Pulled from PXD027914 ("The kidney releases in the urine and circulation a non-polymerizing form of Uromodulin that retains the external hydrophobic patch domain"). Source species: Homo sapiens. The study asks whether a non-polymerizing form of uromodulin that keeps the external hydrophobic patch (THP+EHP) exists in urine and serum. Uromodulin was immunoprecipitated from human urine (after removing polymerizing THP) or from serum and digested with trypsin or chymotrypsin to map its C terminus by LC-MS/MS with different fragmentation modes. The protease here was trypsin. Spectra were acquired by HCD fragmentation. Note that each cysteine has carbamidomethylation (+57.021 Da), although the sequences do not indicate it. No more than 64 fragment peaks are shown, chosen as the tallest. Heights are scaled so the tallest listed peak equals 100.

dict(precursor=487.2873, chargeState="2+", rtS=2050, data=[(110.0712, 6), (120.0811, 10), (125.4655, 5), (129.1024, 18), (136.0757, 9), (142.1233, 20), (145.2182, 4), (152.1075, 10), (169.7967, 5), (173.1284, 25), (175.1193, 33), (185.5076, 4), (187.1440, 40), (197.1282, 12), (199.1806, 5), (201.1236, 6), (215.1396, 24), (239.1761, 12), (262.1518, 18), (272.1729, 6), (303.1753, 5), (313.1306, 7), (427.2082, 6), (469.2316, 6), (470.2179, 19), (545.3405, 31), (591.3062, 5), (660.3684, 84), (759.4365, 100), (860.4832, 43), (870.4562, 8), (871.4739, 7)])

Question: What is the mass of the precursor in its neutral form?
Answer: 972.560 Da [(m/z − 1.00728) × 2].

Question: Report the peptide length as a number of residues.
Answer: The peptide has 8 residues.

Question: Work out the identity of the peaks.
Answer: 175.1193: y(1)+ +R, 545.3405: y(4)+ +ELK, 660.3684: y(5)+ +D, 759.4365: y(6)+ +V, 860.4832: y(7)+ +T, 215.1396: b(2)+ +LT, 197.1282: b(2)-H2O+, 187.1440: a(2)+, 173.1284: internal TV-CO, 201.1236: internal TV

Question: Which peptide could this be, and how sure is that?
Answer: LTVDELKR
Match confidence: high